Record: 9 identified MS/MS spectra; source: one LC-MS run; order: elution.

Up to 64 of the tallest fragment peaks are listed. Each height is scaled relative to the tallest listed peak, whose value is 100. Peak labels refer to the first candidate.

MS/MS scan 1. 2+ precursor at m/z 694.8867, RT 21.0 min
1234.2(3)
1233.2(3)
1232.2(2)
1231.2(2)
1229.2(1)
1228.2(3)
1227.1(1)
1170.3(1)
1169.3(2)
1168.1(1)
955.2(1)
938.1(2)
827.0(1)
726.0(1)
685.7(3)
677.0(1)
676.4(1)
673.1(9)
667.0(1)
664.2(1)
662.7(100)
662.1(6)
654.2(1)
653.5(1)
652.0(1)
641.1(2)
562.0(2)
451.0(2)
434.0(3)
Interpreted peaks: 451.0 y1, 562.0 b2, 685.7 precursor-H2O²⁺, 938.1 b6
Plausible peptides:
1) (+304.21)-EQTGAM(+15.99)K(+304.21), probability 90%

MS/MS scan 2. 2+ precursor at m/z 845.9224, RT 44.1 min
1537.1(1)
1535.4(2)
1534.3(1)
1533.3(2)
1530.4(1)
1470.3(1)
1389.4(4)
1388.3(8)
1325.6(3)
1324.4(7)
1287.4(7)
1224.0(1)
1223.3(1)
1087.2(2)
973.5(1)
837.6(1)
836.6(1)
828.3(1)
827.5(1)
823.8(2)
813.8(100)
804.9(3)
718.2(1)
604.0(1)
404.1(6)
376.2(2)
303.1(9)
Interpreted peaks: 303.1 y2, 376.2 a1, 404.1 b1, 718.2 b4, 1287.4 y11, 1388.3 b10, 1389.4 b10+i
Plausible peptides:
1) (+304.21)-VTVNGSTYM(+15.99)DQR, probability 90%

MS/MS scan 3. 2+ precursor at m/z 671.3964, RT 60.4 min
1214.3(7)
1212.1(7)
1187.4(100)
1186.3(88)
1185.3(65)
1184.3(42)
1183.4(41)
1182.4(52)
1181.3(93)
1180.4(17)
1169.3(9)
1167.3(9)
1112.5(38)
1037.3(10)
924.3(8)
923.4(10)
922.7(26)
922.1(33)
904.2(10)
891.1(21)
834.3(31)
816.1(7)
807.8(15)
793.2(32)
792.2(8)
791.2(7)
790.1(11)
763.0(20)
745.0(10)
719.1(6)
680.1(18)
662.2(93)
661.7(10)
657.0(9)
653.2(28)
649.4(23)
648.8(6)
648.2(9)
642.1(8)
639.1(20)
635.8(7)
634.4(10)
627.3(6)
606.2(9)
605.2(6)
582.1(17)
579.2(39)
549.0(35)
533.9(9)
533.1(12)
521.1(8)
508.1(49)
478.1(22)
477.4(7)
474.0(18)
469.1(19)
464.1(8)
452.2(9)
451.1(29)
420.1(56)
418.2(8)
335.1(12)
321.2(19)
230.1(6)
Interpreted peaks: 420.1 b1, 451.1 y1, 452.2 y1+i, 508.1 y2, 521.1 a2, 549.0 b2, 579.2 y3, 680.1 y4, 763.0 b4, 793.2 y5, 816.1 b5-H2O, 834.3 b5, 891.1 b6, 922.1 y6
Plausible peptides:
1) (+304.21)-DELTAGK(+304.21), probability 99%

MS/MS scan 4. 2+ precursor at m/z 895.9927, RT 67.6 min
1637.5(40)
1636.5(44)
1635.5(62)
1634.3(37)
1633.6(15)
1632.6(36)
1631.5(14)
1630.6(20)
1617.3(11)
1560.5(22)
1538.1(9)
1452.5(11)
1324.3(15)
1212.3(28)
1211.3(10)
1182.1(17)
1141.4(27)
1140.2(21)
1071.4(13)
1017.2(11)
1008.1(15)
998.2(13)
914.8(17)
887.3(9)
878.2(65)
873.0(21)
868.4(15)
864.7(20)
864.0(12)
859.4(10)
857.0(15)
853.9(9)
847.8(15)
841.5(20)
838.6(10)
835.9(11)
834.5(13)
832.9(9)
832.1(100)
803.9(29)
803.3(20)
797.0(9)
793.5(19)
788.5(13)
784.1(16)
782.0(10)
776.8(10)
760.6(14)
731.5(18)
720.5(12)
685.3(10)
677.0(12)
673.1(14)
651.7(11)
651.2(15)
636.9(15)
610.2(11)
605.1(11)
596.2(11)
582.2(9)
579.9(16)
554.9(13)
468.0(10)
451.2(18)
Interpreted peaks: 451.2 y1, 468.0 b1, 554.9 b2, 579.9 y2, 651.2 y3, 793.5 y5, 998.2 b6, 1140.2 b8, 1211.3 b9
Plausible peptides:
1) (+304.21)-YSVEQSAAAEK(+304.21), probability 90%

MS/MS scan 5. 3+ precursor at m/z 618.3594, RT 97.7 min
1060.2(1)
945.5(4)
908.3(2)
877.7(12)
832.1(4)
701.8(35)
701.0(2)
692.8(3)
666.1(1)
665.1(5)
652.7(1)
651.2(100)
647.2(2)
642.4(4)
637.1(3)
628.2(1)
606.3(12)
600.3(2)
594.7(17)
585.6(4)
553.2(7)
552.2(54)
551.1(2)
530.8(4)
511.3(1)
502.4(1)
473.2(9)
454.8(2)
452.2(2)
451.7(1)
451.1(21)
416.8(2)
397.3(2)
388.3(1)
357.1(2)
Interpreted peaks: 416.8 b5²⁺, 451.1 y1, 473.2 b6²⁺, 530.8 b7²⁺, 552.2 y2, 553.2 y2+i, 585.6 b8-H2O²⁺, 594.7 b8²⁺ or y8-H2O²⁺, 642.4 b9-H2O²⁺, 647.2 b3, 651.2 b9²⁺, 665.1 y3, 666.1 y3+i, 692.8 b10-H2O²⁺, 701.8 b10²⁺, 832.1 b5, 908.3 y5, 945.5 b6
Plausible peptides:
1) (+304.21)-ENVGQIDQITK(+304.21), probability 99%

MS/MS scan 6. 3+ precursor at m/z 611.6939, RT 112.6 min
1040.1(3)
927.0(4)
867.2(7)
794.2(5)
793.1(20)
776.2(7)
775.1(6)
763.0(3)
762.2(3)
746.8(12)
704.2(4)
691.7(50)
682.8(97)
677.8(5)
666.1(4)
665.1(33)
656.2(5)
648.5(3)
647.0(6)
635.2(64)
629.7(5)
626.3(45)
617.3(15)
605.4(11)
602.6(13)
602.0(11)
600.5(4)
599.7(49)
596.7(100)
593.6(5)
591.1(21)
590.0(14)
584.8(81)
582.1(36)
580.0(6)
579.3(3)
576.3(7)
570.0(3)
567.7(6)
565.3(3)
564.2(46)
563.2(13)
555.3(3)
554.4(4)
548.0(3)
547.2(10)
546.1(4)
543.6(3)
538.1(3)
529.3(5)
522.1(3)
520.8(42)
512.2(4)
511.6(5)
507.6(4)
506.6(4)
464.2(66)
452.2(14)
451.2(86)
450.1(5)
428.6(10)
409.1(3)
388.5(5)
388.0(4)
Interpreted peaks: 428.6 b5²⁺, 451.2 y1, 452.2 y1+i, 464.2 b6²⁺, 520.8 b7²⁺, 547.2 y2-NH3, 548.0 y2-NH3+i, 564.2 y2, 565.3 y2+i, 584.8 b8²⁺, 626.3 b9-H2O²⁺, 635.2 b9²⁺, 656.2 b3, 665.1 y3, 666.1 y3+i, 682.8 b10-H2O²⁺, 691.7 b10²⁺, 793.1 y4, 794.2 y4+i
Plausible peptides:
1) (+304.21)-DHVAEALQTLK(+304.21), probability 99%

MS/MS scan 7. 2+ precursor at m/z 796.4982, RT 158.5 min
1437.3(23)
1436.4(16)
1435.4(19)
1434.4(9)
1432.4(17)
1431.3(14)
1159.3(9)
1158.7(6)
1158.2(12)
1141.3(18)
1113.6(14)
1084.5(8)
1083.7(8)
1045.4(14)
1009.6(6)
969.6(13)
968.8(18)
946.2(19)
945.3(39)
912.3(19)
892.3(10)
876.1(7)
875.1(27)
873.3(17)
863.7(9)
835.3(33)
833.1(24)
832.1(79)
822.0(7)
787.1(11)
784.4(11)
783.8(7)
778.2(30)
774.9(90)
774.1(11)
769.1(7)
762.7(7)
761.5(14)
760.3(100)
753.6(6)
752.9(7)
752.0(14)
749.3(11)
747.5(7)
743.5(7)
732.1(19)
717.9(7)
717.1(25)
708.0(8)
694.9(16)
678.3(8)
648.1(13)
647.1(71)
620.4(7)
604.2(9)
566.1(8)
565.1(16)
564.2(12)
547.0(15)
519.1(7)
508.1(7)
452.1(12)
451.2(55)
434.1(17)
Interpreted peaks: 434.1 b1 or y1-NH3, 451.2 y1, 452.1 y1+i, 519.1 a2, 547.0 b2, 604.2 b3, 647.1 y3, 648.1 y3+i, 717.1 b4, 717.9 b4+i, 760.3 y4, 787.1 precursor-H2O²⁺, 832.1 b5, 833.1 b5+i, 875.1 y5, 876.1 y5+i, 945.3 b6, 946.2 b6+i, 1045.4 y7, 1141.3 b8
Plausible peptides:
1) (+304.21)-ELGIDLPVK(+304.21), probability 99%

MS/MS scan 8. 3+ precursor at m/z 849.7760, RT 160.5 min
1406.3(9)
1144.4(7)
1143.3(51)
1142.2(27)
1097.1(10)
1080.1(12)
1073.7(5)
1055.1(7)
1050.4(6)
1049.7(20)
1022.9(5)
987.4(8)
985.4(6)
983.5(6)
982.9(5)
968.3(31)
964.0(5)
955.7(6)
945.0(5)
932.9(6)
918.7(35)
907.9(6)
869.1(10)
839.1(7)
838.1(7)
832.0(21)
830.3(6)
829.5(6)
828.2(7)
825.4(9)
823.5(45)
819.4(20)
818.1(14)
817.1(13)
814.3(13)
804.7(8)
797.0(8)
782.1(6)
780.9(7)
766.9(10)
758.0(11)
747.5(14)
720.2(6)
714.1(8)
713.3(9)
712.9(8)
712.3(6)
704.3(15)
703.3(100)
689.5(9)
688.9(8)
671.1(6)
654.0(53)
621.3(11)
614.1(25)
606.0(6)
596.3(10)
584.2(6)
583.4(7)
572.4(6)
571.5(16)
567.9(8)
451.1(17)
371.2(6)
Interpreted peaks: 371.2 b4²⁺, 567.9 b7²⁺, 571.5 b2, 572.4 b2+i, 583.4 y5, 596.3 b8²⁺, 621.3 y11²⁺, 654.0 b9²⁺, 703.3 b10²⁺, 712.3 y6, 713.3 a4, 780.9 y14²⁺, 823.5 y7-H2O, 825.4 b12²⁺, 830.3 y15²⁺, 918.7 b14²⁺, 982.9 b15²⁺, 987.4 b6
Plausible peptides:
1) (+304.21)-EHVAFVM(+15.99)GDVPFGEEPVLVR, probability 99%

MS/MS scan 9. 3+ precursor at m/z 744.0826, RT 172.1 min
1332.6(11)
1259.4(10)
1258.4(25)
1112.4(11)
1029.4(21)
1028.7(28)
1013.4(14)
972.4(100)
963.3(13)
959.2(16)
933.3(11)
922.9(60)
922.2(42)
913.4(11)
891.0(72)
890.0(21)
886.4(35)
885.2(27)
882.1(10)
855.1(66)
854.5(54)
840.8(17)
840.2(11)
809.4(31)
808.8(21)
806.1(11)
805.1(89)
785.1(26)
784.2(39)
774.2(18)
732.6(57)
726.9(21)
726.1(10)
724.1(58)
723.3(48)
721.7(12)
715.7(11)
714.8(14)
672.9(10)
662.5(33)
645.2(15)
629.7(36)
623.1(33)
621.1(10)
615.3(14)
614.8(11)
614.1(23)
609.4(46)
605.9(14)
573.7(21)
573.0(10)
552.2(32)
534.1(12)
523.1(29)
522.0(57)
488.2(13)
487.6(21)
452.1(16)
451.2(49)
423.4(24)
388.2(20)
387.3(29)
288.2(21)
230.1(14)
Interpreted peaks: 288.2 y2, 573.7 b9²⁺, 609.4 b10²⁺, 614.1 y5, 645.2 b4, 714.8 b12-H2O²⁺, 724.1 b12²⁺, 774.2 b5, 784.2 y7, 809.4 b14²⁺, 885.2 y8, 922.9 b16²⁺, 972.4 b17²⁺, 1013.4 y9, 1028.7 b18²⁺
Plausible peptides:
1) (+304.21)-VAAVEAEGDAQTGINIVLR, probability 90%

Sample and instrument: Sample source (organism): Bacillus phage SPO1. Conditions of this sample: material: phage-infected cell lysate; extract: soluble protein after heat treatment (PISA); multiplexed conditions: buffer control, 3′3′-cGAMP 200 µM, 3′3′-cGG 200 µM; heat gradient 48–58 °C. For digestion, trypsin was used. Fragmentation: CID; instrument: Orbitrap Eclipse. Fragment masses are of low resolution, good to about 0.5 m/z.